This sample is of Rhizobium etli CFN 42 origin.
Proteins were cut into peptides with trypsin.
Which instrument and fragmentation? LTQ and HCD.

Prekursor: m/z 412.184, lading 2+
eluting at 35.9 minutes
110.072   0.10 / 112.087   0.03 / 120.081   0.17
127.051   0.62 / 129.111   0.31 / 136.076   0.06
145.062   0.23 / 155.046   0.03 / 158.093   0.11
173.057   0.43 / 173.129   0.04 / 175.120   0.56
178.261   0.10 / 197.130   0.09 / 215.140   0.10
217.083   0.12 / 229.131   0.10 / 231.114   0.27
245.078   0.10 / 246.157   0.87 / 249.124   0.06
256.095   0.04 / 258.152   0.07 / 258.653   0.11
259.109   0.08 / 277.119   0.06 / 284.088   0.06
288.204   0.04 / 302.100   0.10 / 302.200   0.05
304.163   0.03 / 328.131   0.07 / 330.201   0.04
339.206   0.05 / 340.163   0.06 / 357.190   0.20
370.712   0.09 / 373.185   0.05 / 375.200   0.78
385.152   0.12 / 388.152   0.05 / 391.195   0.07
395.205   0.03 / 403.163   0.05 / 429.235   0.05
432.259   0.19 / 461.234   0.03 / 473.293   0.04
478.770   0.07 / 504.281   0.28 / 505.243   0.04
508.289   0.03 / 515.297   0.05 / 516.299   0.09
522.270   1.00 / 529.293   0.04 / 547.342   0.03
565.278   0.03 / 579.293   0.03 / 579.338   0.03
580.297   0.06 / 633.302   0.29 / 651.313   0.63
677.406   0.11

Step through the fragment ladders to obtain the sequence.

Precursor m/z = 412.184, charge = 2+, neutral mass = 822.353 Da.

y ladder as read from the C-terminus, with water plus a proton (19.018) as the base:
y1 175.120: +156.102 = R
y2 246.157: +71.037 = A
y3 375.200: +129.043 = E
y4 522.270: +147.070 = F
y5 651.313: +129.043 = E
From the last y ion to the intact peptide (MH+): 172.05 = a gap consistent with D + G

Reading the b ions from the N-terminus, with a proton (1.007) as the start:
b2 173.057: +172.050 = a gap consistent with D + G
b3 302.100: +129.043 = E

What the steps support is (172.050 Da)EFEAR; they leave the rest open.

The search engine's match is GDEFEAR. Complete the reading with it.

172.050: GD, 172.048 by calculation
Peptide mass: 822.351 Da (calculated).

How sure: firm
Identified fragments: 175.12 -> y1+; 246.16 -> y2+; 375.20 -> y3+; 522.27 -> y4+; 651.31 -> y5+; 173.06 -> b2+; 302.10 -> b3+; 158.09 -> y1-NH3+; 229.13 -> y2-NH3+; 357.19 -> y3-H2O+; 505.24 -> y4-NH3+; 633.30 -> y5-H2O+; 155.05 -> b2-H2O+; 284.09 -> b3-H2O+; 145.06 -> a2+; 217.08 -> internal DE-CO; 245.08 -> internal DE; 249.12 -> internal EF-CO; 259.11 -> internal EF-H2O; 277.12 -> internal EF; 112.09 -> imm R-NH3; 120.08 -> imm F